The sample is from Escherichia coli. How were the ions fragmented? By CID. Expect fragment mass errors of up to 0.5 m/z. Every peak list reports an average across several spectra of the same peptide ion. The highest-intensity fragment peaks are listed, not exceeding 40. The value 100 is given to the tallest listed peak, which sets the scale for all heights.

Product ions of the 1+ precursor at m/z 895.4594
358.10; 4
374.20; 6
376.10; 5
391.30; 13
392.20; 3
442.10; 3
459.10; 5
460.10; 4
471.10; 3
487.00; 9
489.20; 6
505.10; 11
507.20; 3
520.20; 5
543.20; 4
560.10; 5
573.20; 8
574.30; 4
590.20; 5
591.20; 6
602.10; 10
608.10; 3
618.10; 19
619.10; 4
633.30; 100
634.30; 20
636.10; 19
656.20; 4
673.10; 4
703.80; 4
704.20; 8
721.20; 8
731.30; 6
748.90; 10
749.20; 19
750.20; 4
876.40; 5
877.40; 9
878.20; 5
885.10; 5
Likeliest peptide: FDLEMLK
Est. probability: 99%
Other possibilities: -
PTMs: none
Chemical formula: C41H66N8O12S
Share of listed intensity explained: 57%
Bonds covered: 4 of 6
From protein: Protein HdeD (hdeD, P0AET5)
Taxon: Escherichia coli
Assignments:
487.00,b4-H2O
505.10,b4
618.10,b5-H2O
619.10,b5-H2O isotope
633.30,y5
634.30,y5 isotope
636.10,b5
749.20,b6
750.20,b6 isotope
877.40,precursor-H2O